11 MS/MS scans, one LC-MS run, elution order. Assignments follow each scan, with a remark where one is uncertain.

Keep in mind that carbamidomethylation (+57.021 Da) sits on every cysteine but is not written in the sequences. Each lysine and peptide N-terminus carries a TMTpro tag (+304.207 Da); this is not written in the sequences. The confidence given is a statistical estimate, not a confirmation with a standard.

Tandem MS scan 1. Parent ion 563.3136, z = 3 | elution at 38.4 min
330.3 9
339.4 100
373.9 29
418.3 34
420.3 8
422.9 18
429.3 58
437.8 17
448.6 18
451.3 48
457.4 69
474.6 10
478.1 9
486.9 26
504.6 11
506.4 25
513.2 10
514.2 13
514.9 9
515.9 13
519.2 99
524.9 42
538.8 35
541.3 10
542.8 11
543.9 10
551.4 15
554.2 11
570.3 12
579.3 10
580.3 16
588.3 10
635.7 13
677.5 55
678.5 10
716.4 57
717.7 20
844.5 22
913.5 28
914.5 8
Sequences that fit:
* ILGQQS(+79.97)PEK (0.99)
Modifications: phosphorylation on S6; Backbone bonds with an ion: 7 of 8
Annotated peaks: 451.3 = y1 +K, 580.3 = y2 +E, 677.5 = y3 +P, 339.4 = y3 2+, 486.9 = y5 2+ +QS(+79.97), 579.3 = y7 2+ +GQ, 635.7 = y8 2+ +L, 418.3 = b1 +I, 588.3 = b3 +LG, 716.4 = b4 +Q, 373.9 = y4-H3PO4 2+, 437.8 = y5-H3PO4 2+, 913.5 = b6-H3PO4, 457.4 = b6-H3PO4 2+, 422.9 = y4 2+ or b5 2+, 844.5 = b5 or y4, 678.5 = y3 M+1, 914.5 = b6-H3PO4 M+1

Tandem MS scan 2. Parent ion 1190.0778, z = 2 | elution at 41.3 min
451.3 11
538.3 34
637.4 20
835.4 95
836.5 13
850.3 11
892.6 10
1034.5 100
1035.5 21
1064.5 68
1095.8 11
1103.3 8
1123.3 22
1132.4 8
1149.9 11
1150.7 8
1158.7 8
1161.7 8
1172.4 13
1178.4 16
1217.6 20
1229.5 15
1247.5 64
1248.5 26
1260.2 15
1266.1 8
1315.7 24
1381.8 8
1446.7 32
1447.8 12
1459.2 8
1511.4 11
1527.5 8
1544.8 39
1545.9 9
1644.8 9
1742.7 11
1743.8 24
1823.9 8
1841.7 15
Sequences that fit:
* ATWGDGGDNS(+79.97)PSNVVSK (0.98)
Modifications: phosphorylation on S10; Backbone bonds with an ion: 8 of 16
Annotated peaks: 451.3 = y1 +K, 538.3 = y2 +S, 637.4 = y3 +V, 1034.5 = y7, 1315.7 = y9 +NS(+79.97), 1544.8 = y12 +GGD, 835.4 = b5, 892.6 = b6 +G, 1064.5 = b8 +GD, 1178.4 = b9 +N, 1742.7 = b14, 1841.7 = b15 +V, 1217.6 = y9-H3PO4, 1446.7 = y12-H3PO4, 1527.5 = y12-NH3, 1247.5 = b10-H3PO4, 1644.8 = b14-H3PO4, 1743.8 = b15-H3PO4, 1823.9 = b15-H2O, 836.5 = b5 M+1, 1035.5 = y7 M+1, 1248.5 = b10-H3PO4 M+1, 1447.8 = y12-H3PO4 M+1, 1545.9 = y12 M+1

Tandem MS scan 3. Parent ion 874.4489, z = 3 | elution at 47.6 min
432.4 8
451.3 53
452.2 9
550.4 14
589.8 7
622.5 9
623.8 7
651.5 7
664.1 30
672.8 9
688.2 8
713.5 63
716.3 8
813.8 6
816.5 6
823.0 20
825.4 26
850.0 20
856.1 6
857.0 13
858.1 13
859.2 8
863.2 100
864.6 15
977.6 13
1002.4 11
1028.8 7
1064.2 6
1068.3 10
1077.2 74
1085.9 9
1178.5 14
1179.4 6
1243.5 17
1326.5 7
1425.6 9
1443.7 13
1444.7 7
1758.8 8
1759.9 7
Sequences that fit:
* SNSLS(+79.97)EQLTVNSNPDTVK (0.75)
* SNS(+79.97)LSEQLTVNSNPDTVK (0.20)
* S(+79.97)NSLSEQLTVNSNPDTVK (0.05)
Annotated peaks under the best match: 451.3 = y1 +K, 550.4 = y2 +V, 651.5 = y3 +T, 432.4 = y5 2+ +PD, 977.6 = y6 +N, 1178.5 = y8 +NS, 589.8 = y8 2+, 1002.4 = b6, 1243.5 = b8 +QL, 622.5 = b8 2+, 672.8 = b9 2+ +T, 1443.7 = b10 +V, 823.0 = b12 2+ +NS, 1758.8 = b13 +N, 1085.9 = b17 2+, 623.8 = b9-H3PO4 2+, 1425.6 = b10-H2O, 713.5 = b10-H2O 2+, 813.8 = b12-H2O 2+, 1077.2 = b17-H2O 2+, 452.2 = y1 M+1, 1179.4 = y8 M+1, 1444.7 = b10 M+1, 1759.9 = b13 M+1

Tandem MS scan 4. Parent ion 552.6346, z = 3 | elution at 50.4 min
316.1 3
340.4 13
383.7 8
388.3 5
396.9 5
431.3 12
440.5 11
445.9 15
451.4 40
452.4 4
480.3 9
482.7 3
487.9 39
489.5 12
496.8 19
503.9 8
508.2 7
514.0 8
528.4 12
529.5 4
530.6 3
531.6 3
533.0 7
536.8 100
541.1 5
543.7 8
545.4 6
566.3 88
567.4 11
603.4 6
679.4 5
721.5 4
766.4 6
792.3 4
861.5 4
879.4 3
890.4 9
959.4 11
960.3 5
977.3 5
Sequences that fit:
* ALS(+79.97)YASLDK (0.99)
Modifications: phosphorylation on S3; Backbone bonds with an ion: 4 of 8
Annotated peaks: 451.4 = y1 +K, 566.3 = y2 +D, 679.4 = y3 +L, 340.4 = y3 2+, 766.4 = y4 +S, 383.7 = y4 2+, 890.4 = b5, 445.9 = b5 2+, 977.3 = b6 +S, 603.4 = b8 2+ +LD, 792.3 = b5-H3PO4, 396.9 = b5-H3PO4 2+, 879.4 = b6-H3PO4, 959.4 = b6-H2O, 440.5 = b6-H3PO4 2+, 480.3 = b6-H2O 2+, 496.8 = b7-H3PO4 2+, 536.8 = b7-H2O 2+, 489.5 = b6 2+ or b2, 452.4 = y1 M+1, 567.4 = y2 M+1, 960.3 = b6-H2O M+1

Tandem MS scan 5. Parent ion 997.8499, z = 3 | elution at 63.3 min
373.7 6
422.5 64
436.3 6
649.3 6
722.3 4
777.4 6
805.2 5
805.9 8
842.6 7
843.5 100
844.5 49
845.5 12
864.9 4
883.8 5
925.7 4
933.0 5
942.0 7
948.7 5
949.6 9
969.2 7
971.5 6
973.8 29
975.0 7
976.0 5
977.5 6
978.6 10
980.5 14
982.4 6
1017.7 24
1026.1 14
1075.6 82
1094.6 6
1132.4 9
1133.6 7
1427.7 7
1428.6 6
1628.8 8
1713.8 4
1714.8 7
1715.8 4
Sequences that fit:
* MPDEPEEPVVTVSS(+79.97)PAVPPPTK (0.80)
* MPDEPEEPVVTVS(+79.97)SPAVPPPTK (0.05)
* anything else (0.15)
Annotated peaks under the best match: 649.3 = y3 +PTK, 373.7 = y4 2+ +P, 843.5 = y5 +P, 422.5 = y5 2+, 436.3 = b1 +M, 777.4 = b4 +PDE, 1132.4 = b7 +PEE, 1427.7 = b10 +PVV, 1714.8 = b13 +TVS, 805.9 = b12-H2O 2+ or b12-NH3 2+, 844.5 = y5 M+1, 1133.6 = b7 M+1, 1428.6 = b10 M+1, 1715.8 = b13 M+1

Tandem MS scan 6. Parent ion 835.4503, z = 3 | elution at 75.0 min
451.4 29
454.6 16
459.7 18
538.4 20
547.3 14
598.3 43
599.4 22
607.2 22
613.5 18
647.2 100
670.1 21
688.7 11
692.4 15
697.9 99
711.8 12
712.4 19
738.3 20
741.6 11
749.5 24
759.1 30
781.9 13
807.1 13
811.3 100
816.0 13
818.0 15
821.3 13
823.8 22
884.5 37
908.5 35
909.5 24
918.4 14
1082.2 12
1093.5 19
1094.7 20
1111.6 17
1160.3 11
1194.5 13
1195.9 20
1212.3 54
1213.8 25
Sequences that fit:
* GLAS(+79.97)PTSITPISSPLCSK (0.70)
* GLASPTSIT(+79.97)PISSPLCSK (0.10)
* GLASPT(+79.97)SITPISSPLCSK (0.05)
* GLASPTS(+79.97)ITPISSPLCSK (0.05)
Annotated peaks under the best match: 451.4 = y1 +K, 538.4 = y2 +S, 811.3 = y4 +LC, 908.5 = y5 +P, 1195.9 = y8 +ISS, 647.2 = y9 2+ +P, 697.9 = y10 2+ +T, 1111.6 = b8, 607.2 = b9 2+ +T, 1093.5 = b8-H2O, 598.3 = y8 2+ or b9-H2O 2+, 909.5 = y5 M+1

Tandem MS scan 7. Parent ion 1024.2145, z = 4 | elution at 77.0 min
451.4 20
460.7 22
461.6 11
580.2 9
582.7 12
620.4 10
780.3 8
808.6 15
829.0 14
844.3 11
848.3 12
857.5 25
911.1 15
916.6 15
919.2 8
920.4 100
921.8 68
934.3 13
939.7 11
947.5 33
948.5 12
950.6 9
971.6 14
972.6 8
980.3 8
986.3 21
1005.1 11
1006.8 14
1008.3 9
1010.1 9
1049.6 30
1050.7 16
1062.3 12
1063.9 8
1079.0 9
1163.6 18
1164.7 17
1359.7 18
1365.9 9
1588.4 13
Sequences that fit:
* DTVNNVDTSS(+79.97)SDFTMLQEM(+15.99)EEASLEPENEK (0.25)
* DTVNNVDTSS(+79.97)SDFTM(+15.99)LQEMEEASLEPENEK (0.20)
* DTVNNVDTS(+79.97)SSDFTM(+15.99)LQEMEEASLEPENEK (0.15)
* DTVNNVDTSSS(+79.97)DFTM(+15.99)LQEMEEASLEPENEK (0.15)
* anything else (0.25)
Annotated peaks under the best match: 451.4 = y1 +K, 920.4 = y5, 460.7 = y5 2+, 1049.6 = y6 +E, 620.4 = b3 +DTV, 848.3 = b5 +NN, 947.5 = b6 +V, 1163.6 = b8 +DT, 948.5 = b6 M+1, 1050.7 = y6 M+1

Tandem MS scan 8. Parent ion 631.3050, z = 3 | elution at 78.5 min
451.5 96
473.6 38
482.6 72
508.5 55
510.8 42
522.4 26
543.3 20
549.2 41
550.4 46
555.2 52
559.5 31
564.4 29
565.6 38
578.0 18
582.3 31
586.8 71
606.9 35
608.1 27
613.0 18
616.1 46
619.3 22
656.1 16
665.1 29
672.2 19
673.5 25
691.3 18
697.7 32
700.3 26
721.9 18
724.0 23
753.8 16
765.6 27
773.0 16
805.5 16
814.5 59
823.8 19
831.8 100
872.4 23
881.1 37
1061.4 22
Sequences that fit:
* NLS(+79.97)FTNPGLDTTDL (0.40)
* NLSFT(+79.97)NPGLDTTDL (0.20)
* anything else (0.40)
Annotated peaks under the best match: 564.4 = y5, 1061.4 = b6, 665.1 = b9 2+ +PGL, 773.0 = b11 2+ +DT, 823.8 = b12 2+ +T, 881.1 = b13 2+ +D, 559.5 = b8-H3PO4 2+, 616.1 = b9-H3PO4 2+, 656.1 = b9-H2O 2+, 673.5 = b10-H3PO4 2+, 724.0 = b11-H3PO4 2+

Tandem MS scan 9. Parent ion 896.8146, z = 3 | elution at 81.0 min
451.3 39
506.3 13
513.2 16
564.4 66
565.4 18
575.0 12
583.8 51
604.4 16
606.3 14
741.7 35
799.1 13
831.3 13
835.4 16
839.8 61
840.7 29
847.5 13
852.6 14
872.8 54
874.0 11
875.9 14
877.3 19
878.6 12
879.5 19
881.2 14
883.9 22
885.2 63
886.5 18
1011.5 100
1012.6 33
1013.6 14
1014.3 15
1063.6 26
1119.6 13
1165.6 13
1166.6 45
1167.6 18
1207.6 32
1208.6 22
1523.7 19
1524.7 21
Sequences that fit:
* AM(+15.99)T(+79.97)PPLPVSTQPFSNGVLK (0.90)
Modifications: oxidation on M2 and phosphorylation on T3; Backbone bonds with an ion: 5 of 18
Annotated peaks: 451.3 = y1 +K, 564.4 = y2 +L, 1165.6 = y8, 583.8 = y8 2+, 741.7 = y11 2+ +STQ, 839.8 = y13 2+ +PV, 1011.5 = b6, 1207.6 = b8 +PV, 604.4 = b8 2+, 1523.7 = b11 +STQ, 1119.6 = b18 2+, 606.3 = b3-H3PO4, 835.4 = b13-H3PO4 2+, 1014.3 = b17-H3PO4 2+, 565.4 = y2 M+1, 1012.6 = b6 M+1, 1208.6 = b8 M+1, 1524.7 = b11 M+1

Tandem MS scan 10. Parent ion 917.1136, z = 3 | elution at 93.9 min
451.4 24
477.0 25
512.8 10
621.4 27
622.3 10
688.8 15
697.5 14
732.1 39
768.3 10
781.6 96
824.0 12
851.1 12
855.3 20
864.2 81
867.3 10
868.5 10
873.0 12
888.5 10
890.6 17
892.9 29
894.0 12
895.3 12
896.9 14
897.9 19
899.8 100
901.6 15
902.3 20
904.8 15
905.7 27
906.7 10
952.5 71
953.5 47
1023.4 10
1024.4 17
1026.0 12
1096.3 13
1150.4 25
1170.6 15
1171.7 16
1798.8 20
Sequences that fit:
* FDSNEEDTAS(+79.97)VFAPSFGLK (0.30)
* FDSNEEDT(+79.97)ASVFAPSFGLK (0.30)
* FDS(+79.97)NEEDTASVFAPSFGLK (0.30)
Annotated peaks under the best match: 451.4 = y1 +K, 621.4 = y3 +GL, 952.5 = y6 +PSF, 477.0 = y6 2+, 1023.4 = y7 +A, 1170.6 = y8 +F, 864.2 = b12 2+, 899.8 = b13 2+ +A, 1150.4 = b18 2+, 732.1 = b10-H2O 2+, 781.6 = b11-H2O 2+, 890.6 = b13-H2O 2+, 768.3 = b4 or y4, 622.3 = y3 M+1, 953.5 = y6 M+1

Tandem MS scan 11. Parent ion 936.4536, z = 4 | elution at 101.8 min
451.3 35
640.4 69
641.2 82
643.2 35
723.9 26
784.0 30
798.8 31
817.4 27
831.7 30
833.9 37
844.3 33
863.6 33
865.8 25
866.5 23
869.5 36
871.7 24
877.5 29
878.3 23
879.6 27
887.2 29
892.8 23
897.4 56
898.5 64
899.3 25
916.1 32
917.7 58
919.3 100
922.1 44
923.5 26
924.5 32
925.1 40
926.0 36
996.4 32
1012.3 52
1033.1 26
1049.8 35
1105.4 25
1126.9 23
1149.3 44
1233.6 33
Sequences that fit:
* WNSNDFIDAFAS(+79.97)PTEVEGVPDPTVM(+15.99)ATK (0.40)
* WNS(+79.97)NDFIDAFASPTEVEGVPDPTVM(+15.99)ATK (0.15)
* anything else (0.45)
Annotated peaks under the best match: 451.3 = y1 +K, 869.5 = y5, 640.4 = y9 2+, 897.4 = y14 2+, 996.4 = y16 2+ +PT, 1105.4 = b17-H3PO4 2+

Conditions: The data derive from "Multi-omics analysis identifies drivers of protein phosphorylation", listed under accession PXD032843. The origin of the sample is Mus musculus. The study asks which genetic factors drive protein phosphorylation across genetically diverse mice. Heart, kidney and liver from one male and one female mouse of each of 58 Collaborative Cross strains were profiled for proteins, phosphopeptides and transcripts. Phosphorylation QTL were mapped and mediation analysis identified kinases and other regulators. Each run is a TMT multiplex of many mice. The proteins were cleaved with Lys-C. Fragmentation method: CID. Low-resolution MS/MS; allow 0.5 m/z on fragment masses.